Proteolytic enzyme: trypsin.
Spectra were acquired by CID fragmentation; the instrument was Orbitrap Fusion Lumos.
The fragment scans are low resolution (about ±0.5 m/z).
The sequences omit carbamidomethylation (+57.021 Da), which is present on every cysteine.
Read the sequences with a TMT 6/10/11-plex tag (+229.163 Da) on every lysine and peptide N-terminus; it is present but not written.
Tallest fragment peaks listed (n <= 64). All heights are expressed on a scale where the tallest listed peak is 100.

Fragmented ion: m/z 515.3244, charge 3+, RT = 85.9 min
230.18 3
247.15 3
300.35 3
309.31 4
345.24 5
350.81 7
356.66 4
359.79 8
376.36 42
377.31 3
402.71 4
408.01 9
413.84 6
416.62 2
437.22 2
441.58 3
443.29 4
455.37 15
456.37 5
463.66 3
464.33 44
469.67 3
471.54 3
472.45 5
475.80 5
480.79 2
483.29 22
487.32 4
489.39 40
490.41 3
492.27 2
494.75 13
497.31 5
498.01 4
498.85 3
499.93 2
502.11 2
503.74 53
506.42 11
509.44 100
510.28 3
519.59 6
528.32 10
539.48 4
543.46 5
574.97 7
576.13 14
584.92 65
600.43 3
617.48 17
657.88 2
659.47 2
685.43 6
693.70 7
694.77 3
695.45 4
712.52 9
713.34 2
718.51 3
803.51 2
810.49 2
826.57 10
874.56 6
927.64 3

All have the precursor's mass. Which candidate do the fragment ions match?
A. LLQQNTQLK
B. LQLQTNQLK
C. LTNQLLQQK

A, namely LLQQNTQLK.

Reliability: 99%
Labelled peaks:
* 376.36 = y1
* 489.39 = y2
* 617.48 = y3
* 718.51 = y4
* 359.79 = y4++
* 712.52 = b4
* 826.57 = b5
* 413.84 = b5++
* 927.64 = b6
* 464.33 = b6++
* 528.32 = b7++
* 584.92 = b8++
* 600.43 = y3-NH3
* 408.01 = y5-H2O++
* 455.37 = b6-H2O++
* 576.13 = b8-H2O++
* 509.44 = prec-H2O+++
* 377.31 = y1 isotope
* 490.41 = y2 isotope
* 713.34 = b4 isotope